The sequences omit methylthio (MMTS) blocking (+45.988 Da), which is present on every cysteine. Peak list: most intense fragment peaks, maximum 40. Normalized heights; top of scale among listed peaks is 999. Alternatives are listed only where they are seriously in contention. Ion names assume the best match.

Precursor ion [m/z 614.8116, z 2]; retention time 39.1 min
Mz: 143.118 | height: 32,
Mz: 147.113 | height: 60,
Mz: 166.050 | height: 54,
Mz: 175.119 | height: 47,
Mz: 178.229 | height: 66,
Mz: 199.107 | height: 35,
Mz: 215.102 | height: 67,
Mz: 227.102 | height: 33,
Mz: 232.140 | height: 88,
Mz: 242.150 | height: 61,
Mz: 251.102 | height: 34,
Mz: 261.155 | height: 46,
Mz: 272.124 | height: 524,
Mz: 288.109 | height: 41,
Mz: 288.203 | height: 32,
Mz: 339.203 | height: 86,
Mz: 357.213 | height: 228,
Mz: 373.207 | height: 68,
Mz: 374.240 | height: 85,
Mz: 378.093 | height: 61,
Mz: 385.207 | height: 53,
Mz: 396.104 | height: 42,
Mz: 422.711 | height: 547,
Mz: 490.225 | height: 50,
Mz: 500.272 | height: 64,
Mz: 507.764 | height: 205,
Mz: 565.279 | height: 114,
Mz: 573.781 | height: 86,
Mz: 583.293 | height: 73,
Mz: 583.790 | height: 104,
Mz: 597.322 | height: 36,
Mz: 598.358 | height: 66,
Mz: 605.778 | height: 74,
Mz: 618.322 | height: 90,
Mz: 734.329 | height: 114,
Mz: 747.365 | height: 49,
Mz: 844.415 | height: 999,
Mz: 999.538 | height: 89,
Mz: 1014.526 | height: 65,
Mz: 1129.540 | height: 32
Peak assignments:
- y1+, 175.119
- PE-CO internal, 199.107
- b2+, 215.102
- PE internal, 227.102
- y2+, 232.140
- b3+, 272.124
- a4+, 357.213
- b4+, 385.207
- y7++, 422.711
- y4+, 490.225
- y9++, 507.764
- y10++, 565.279
- y5+, 618.322
- y6+, 747.365
- y7+, 844.415
- y9+, 1014.526
- y10+, 1129.540
Putative IDs:
#1 VDGLPEKEEGR, confident, 99%
PTMs: none | Monoisotopic mass: 1227.6095 Da | Matched intensity: 69% | Protein: Ankyrin repeat domain-containing protein 11 (Ankrd11, E9Q4F7) | Species: Mus musculus | Neutral mass: 1227.609 Da | Order taken from the database: none

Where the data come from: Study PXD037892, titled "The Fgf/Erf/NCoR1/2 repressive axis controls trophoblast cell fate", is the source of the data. The specimen is from Mus musculus. The study asks how Fgf/Erk signalling inhibition in mouse trophoblast stem cells turns the repressor Erf into a partner of the NCoR1/2 co-repressor complex to drive differentiation. Flag-tagged Erf or Tbl1x was pulled down from nuclear extracts of PD0325901-treated cells and interactors were identified by mass spectrometry. These two runs are Tbl1x-3xFlag pull-downs after PD treatment. Proteolysis was carried out with trypsin. The fragmentation method was HCD.